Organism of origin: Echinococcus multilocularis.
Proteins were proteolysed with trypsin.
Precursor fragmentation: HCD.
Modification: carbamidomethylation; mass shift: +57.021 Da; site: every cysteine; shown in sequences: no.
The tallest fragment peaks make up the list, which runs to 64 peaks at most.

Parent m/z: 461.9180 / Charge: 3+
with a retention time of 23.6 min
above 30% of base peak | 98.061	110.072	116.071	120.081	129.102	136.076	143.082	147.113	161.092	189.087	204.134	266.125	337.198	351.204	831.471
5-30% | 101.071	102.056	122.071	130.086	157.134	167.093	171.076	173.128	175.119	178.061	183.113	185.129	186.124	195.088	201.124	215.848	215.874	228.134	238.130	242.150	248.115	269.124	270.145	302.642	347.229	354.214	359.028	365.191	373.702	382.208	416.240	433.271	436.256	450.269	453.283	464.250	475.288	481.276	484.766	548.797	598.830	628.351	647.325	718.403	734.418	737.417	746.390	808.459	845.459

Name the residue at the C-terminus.
Lysine (K).

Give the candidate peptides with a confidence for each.
- STVAGHPGNLVFGK (prob. 99%)

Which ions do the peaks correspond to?
110.072  imm H
120.081  imm F
129.102  y1-H2O
130.086  y1-NH3
147.113  y1
161.092  a2
171.076  b2-H2O
186.124  y2-H2O
189.087  b2
204.134  y2
228.134  VAG internal
266.125  AGH internal
269.124  PGN internal
270.145  b3-H2O
351.204  y3
365.191  VAGH internal
382.208  PGNL internal
416.240  y8++
450.269  y4
481.276  PGNLV internal
484.766  y9++
548.797  y11++
734.418  y7
831.471  y8
Another precursor seems to contribute: IAYVQSLK (2+), giving b2 185.129, y3 347.229, y4 475.288, y6 737.417, y7 808.459